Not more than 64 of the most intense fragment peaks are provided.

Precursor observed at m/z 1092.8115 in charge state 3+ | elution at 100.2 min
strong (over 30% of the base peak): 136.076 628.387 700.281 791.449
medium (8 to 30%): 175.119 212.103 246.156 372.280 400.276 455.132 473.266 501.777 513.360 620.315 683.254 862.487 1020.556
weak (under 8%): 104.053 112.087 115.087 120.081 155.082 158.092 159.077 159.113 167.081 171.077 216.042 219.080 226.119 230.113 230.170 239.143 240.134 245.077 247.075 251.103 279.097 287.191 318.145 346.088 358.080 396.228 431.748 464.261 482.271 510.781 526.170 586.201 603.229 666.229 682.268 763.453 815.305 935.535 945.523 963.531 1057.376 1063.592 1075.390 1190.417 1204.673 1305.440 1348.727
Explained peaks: 175.119: y1, 246.156: y2, 603.229: y4, 700.281: y5, 815.305: y6, 1075.390: y8, 1190.417: y9, 1305.440: y10, 287.191: b1, 400.276: b2, 513.360: b3, 628.387: b4, 791.449: b5, 862.487: b6, 963.531: b7, 1020.556: b8, 1204.673: b10, 1348.727: b12, 158.092: y1-17, 586.201: y4-17, 683.254: y5-17, 1057.376: y8-18, 945.523: b7-18, 372.280: a2, 763.453: a5, 935.535: a7, 159.077: TG internal, 212.103: PN internal, 219.080: DM-28 internal, 230.113: ATG internal, 245.077: DE internal, 247.075: DM internal, 251.103: DY-28 internal, 279.097: DY internal, 346.088: DDD internal, 358.080: NY(+79.97) internal, 455.132: PNY(+79.97) internal, 526.170: PNY(+79.97)A internal, 104.053: M immonium, 112.087: R-17 immonium, 136.076: Y immonium, 216.042: Y(ph) immonium, 230.170: cleaved tag
Best candidate: (+229.16)-GLLDYATGAIGSVYDMDDDEMDPNY(+79.97)AR
Confidence: high, 99%
Close rivals: none in contention
Mods: a TMT 6/10/11-plex tag on the N-terminus and phosphorylation on Y25 | Theoretical neutral mass: 3275.3879 Da | Error: +7.6 ppm | Intensity explained: 81% | Bond coverage: 18 of 26 | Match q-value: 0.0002 | Protein match: Partitioning defective 3 homolog B (PARD3B, Q8TEW8)

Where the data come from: Sample source (organism): Homo sapiens. Proteolysis: trypsin. Instrument = Q Exactive; fragmentation = HCD.